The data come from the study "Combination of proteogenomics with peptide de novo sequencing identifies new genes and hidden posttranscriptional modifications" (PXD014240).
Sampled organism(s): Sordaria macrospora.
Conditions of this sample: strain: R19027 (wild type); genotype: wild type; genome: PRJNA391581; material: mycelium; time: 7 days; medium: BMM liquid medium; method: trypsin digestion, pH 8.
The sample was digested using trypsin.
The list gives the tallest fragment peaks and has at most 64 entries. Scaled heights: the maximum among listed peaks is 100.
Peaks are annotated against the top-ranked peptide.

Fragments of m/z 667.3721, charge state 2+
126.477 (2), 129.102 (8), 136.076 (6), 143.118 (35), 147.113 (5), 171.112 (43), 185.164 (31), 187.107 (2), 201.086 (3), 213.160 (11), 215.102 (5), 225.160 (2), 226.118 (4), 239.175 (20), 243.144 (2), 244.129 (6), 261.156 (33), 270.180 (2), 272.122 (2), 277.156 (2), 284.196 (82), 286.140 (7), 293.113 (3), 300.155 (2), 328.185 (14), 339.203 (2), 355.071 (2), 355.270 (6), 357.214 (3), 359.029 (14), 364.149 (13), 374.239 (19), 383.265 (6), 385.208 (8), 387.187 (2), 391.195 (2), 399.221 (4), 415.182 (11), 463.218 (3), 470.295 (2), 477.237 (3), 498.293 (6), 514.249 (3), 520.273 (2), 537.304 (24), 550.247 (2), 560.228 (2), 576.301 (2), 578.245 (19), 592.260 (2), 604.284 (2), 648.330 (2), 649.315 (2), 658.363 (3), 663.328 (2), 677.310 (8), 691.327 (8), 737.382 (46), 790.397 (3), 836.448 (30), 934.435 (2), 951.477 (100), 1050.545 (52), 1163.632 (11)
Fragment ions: y1 +K = 147.113, y2 +N = 261.156, y3 +I = 374.239, y4 +Y = 537.304, y6 +AE = 737.382, y7 +V = 836.448, y8 +D = 951.477, y9 +V = 1050.545, y10 +L = 1163.632, b2 +GL = 171.112, b3 +L = 284.196, b4 +V = 383.265, b5 +D = 498.293, y1-H2O = 129.102, y2-H2O = 243.144, y2-NH3 = 244.129, y3-NH3 = 357.214, y4-NH3 = 520.273, y5-H2O = 648.330, y5-NH3 = 649.315, a2 = 143.118, a4 = 355.270, a5 = 470.295, precursor-H2O++ = 658.363, internal LV-CO = 185.164, internal VD-CO = 187.107, internal AE = 201.086, internal LV = 213.160, internal VD = 215.102, internal YI = 277.156, internal DVA = 286.140, internal EY = 293.113, internal VAE = 300.155, internal LVD = 328.185, internal AEY = 364.149, internal VDVA = 385.208, internal YIN = 391.195, internal DVAE = 415.182, internal VAEY = 463.218, internal AEYI = 477.237, immonium Y = 136.076
Interpretation: GLLVDVAEYINK 99%
Mods: none
Formula: C61H100N14O19
Monoisotopic mass: 1332.7289 Da
Error: +0.5 ppm
Backbone bonds with an ion: 9 of 11
Protein match: tRNA nucleotidyltransferase (SMACR_03810, A0A8S9A8F0)
Residues: 101-112
Organism: Sordaria macrospora
Observed mass: 1332.730 Da